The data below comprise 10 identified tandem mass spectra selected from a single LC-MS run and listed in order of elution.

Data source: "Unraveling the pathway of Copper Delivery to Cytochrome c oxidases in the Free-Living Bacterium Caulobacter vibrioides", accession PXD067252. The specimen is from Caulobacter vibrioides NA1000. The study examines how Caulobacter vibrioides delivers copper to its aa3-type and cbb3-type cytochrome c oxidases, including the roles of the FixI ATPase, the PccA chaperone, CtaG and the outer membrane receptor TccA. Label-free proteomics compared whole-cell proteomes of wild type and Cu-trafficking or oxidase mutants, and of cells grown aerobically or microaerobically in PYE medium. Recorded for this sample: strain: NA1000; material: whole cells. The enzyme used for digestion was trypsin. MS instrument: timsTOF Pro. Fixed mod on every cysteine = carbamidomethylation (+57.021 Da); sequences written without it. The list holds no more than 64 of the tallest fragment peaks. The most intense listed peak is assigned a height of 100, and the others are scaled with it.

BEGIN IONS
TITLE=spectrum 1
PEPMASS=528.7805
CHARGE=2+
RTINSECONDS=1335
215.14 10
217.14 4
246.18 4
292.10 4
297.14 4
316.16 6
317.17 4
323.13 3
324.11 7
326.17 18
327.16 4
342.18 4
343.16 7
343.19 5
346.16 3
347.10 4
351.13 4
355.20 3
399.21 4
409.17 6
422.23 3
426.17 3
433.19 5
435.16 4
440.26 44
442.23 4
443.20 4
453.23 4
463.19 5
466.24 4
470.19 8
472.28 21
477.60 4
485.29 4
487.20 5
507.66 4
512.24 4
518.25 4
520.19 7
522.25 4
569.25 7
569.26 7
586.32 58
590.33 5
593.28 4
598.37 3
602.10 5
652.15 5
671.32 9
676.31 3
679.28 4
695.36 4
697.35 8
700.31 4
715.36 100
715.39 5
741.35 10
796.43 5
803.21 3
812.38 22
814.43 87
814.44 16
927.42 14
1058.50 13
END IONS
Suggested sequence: EIVENPEVK (99%)
Explained peaks:
mz,ion
246.18,y2
472.28,y4
586.32,y5
715.36,y6
814.43,y7
697.35,y6-H2O
796.43,y7-H2O
399.21,y7-NH3++
453.23,b4-H2O
215.14,a2
326.17,int. PEV
470.19,int. ENPE

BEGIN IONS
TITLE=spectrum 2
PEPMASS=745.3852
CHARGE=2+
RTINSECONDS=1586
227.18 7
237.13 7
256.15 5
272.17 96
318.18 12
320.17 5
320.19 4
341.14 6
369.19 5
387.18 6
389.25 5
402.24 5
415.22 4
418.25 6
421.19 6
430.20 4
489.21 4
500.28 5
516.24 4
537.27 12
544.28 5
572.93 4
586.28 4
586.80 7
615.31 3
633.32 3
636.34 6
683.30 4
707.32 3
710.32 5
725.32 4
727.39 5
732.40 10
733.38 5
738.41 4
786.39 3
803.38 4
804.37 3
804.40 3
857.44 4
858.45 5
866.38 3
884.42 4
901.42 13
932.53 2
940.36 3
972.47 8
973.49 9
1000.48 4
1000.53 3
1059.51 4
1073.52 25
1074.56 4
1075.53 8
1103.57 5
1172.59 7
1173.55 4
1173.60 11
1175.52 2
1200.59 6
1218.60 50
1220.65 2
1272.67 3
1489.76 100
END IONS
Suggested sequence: AFVVTDVNKEDPR (99%)
Explained peaks:
mz,ion
272.17,y2
516.24,y4
857.44,y7
972.47,y8
1073.52,y9
537.27,y9++
1172.59,y10
586.80,y10++
636.34,y11++
318.18,b3
633.32,b6
732.40,b7
1103.57,b10
1218.60,b11
369.19,y3-H2O
500.28,b5-H2O
615.31,b6-H2O
1200.59,b11-H2O
1489.76,parent

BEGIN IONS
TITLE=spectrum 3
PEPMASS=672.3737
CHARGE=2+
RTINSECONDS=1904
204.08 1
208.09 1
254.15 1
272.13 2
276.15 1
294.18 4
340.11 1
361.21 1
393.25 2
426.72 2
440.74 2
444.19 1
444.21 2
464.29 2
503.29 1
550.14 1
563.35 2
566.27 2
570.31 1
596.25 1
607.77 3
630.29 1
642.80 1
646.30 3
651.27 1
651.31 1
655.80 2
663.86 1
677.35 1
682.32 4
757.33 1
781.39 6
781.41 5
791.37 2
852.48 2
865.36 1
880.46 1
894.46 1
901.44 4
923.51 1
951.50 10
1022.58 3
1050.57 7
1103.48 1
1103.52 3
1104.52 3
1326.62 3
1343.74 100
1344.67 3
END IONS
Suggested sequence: RDNPQAVVAVFK (99%)
Explained peaks:
mz,ion
294.18,y2
393.25,y3
464.29,y4
563.35,y5
272.13,b2
682.32,b6
781.39,b7
880.46,b8
440.74,b8++
951.50,b9
1050.57,b10
1022.58,a10
663.86,parent-NH3++
1343.74,parent

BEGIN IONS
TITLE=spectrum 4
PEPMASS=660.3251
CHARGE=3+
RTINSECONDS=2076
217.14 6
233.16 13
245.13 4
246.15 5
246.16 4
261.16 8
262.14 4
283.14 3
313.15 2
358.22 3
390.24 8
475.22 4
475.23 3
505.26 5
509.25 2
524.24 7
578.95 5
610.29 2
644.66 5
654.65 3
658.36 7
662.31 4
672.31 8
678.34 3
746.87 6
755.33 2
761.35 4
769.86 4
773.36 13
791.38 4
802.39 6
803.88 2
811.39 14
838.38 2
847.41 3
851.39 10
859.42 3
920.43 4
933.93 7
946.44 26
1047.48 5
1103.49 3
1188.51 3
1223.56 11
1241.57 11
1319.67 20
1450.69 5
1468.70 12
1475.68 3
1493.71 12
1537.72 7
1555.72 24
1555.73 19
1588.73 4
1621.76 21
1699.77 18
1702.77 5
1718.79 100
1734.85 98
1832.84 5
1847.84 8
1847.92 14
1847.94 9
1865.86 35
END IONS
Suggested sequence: LFYSNLGHTPSTWNDAR (90%)
Explained peaks:
mz,ion
246.16,y2
946.44,y8
1047.48,y9
524.24,y9++
1241.57,y11
1468.70,y13
1555.72,y14
1718.79,y15
1865.86,y16
261.16,b2
1223.56,y11-H2O
1450.69,y13-H2O
1537.72,y14-H2O
769.86,y14-NH3++
851.39,y15-NH3++
1847.84,y16-H2O
233.16,a2
654.65,parent-NH3+++

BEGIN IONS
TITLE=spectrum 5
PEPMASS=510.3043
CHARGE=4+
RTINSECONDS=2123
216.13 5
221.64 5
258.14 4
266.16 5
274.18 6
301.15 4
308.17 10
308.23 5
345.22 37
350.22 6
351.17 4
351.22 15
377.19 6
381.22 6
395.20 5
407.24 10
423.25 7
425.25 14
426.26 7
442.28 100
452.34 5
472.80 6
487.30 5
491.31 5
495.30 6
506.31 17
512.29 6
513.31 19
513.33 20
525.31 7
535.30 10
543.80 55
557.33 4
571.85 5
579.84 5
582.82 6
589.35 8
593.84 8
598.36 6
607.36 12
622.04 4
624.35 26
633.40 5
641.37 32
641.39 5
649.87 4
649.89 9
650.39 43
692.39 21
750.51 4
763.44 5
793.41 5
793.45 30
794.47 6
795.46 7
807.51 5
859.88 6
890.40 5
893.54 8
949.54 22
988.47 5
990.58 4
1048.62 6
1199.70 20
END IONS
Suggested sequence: VLHGVTPIRPLDVQAPAVR (99%)
Explained peaks:
mz,ion
345.22,y3
442.28,y4
221.64,y4++
513.31,y5
641.37,y6
350.22,b3
407.24,b4
506.31,b5
607.36,b6
487.30,b9++
649.89,b12++
763.44,b14++
622.04,b18+++
425.25,y4-NH3
624.35,y6-NH3
589.35,b6-H2O
258.14,int. GVT
308.17,int. LHG
395.20,int. HGVT

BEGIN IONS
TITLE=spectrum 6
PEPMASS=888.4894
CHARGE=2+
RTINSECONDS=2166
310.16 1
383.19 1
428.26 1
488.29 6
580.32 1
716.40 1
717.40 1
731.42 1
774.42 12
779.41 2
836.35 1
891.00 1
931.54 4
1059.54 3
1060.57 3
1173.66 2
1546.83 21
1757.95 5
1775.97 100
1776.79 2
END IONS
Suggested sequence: TKPEFIESLSRPPFK (90%)
Explained peaks:
mz,ion
488.29,y4
731.42,y6
931.54,y8
1060.57,y9
1173.66,y10
1546.83,y13
716.40,b6
1775.97,parent

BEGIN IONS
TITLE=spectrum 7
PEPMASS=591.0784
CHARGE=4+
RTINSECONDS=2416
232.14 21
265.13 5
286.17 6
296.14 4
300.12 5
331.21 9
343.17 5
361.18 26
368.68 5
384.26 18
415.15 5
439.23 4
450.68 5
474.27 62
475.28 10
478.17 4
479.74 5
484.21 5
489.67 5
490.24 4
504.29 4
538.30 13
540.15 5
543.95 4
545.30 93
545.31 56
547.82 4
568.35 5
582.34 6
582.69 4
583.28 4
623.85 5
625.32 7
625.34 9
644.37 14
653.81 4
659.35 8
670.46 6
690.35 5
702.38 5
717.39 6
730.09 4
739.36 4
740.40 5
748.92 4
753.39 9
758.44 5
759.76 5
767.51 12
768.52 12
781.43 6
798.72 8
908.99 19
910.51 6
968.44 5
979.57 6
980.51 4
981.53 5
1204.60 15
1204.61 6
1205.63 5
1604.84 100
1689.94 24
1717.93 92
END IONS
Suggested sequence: SSLLHSAGLLERPDAGLVALEGR (90%)
Explained peaks:
mz,ion
232.14,y2
361.18,y3
474.27,y4
545.30,y5
644.37,y6
538.30,b5
625.34,b6
753.39,b8
979.57,b10
1604.84,b16
1717.93,b17
908.99,b18++
343.17,y3-H2O
623.85,b12-H2O++
296.14,int. HSA

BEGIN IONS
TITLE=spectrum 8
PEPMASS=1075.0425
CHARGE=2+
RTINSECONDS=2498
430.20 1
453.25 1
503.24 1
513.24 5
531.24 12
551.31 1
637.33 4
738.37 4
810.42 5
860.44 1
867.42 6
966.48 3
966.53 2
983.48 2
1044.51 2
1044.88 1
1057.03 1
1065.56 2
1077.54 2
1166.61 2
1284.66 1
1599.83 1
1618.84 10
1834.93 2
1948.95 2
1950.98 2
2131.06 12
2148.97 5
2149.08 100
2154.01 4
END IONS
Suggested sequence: LSDNTPQGGISLVETSFEVR (90%)
Explained peaks:
mz,ion
637.33,y5
738.37,y6
867.42,y7
966.48,y8
1166.61,y10
1618.84,y15
860.44,y16++
1948.95,y18
430.20,b4
531.24,b5
983.48,b10
513.24,b5-H2O
2149.08,parent
453.25,int. PQGGI

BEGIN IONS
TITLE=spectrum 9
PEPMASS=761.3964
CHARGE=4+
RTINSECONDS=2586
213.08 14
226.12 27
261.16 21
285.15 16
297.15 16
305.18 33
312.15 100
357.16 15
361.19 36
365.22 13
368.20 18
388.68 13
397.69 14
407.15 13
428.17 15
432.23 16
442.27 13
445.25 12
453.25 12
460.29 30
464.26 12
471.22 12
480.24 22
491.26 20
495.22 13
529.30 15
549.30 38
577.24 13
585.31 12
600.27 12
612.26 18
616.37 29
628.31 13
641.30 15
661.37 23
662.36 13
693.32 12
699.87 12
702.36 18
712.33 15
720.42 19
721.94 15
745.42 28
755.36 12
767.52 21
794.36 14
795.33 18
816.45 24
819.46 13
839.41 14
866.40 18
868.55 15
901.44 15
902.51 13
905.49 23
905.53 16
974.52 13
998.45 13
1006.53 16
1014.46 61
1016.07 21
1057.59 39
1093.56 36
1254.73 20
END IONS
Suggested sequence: QPEDAAVTAMPGAAPAPVDPVLQAEGVATLR (90%)
Explained peaks:
mz,ion
460.29,y4
616.37,y6
745.42,y7
816.45,y8
1057.59,y10
529.30,y10++
902.51,y18++
226.12,b2
612.26,b6
1014.46,b10
442.27,y4-H2O
464.26,y9-NH3++
1006.53,y21-NH3++
693.32,b7-H2O
794.36,b8-H2O
866.40,b9-NH3
312.15,int. PVD
365.22,int. PAPV
480.24,int. PAPVD

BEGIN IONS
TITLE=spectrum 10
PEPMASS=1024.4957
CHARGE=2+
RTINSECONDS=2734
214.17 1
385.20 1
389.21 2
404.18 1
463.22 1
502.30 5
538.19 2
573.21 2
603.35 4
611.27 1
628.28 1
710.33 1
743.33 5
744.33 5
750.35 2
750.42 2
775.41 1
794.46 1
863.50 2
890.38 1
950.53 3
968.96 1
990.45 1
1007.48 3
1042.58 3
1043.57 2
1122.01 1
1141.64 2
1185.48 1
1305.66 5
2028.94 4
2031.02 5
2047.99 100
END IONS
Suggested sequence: IGVDDQDPEESLFTLVDR (90%)
Explained peaks:
mz,ion
389.21,y3
502.30,y4
603.35,y5
750.42,y6
863.50,y7
950.53,y8
1305.66,y11
628.28,b6
743.33,b7
1185.48,b11
611.27,b6-NH3
2047.99,parent
Probable co-eluting peptide: VLM(+15.99)QDFTGVPAVVDLAAMR, 2+, precursor 1025.03. Ions: b6 750.35, y7 775.41, b9 1007.48, y11 1141.64